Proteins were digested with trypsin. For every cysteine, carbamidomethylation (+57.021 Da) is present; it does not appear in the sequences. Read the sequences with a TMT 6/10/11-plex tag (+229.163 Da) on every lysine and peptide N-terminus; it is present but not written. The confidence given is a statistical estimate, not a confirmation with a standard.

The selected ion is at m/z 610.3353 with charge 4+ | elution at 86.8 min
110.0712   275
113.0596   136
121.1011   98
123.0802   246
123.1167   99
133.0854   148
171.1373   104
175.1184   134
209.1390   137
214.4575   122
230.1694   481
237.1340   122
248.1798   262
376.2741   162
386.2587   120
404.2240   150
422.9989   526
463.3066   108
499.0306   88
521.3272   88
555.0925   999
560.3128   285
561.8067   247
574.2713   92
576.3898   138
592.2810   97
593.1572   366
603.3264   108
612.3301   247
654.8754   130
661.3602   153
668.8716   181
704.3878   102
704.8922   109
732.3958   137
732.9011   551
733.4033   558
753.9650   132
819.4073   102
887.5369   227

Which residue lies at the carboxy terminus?
Arginine, written R.

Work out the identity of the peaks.
* 175.1184 = y1
* 404.2240 = y3
* 560.3128 = y5
* 661.3602 = y6
* 732.3958 = y7
* 561.8067 = b7 2+
* 612.3301 = b8 2+
* 668.8716 = b9 2+
* 704.3878 = b10 2+
* 732.9011 = b11 2+
* 603.3264 = b8-H2O 2+
* 110.0712 = imm(H)
* 230.1694 = whole tag
* 704.8922 = b10 2+ M+1
* 733.4033 = b11 2+ M+1

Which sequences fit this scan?
IIREHEDTLAGIEATGVTQR - secure

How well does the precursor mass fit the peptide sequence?
Theory gives m/z 610.3355; the error is then -0.3 ppm.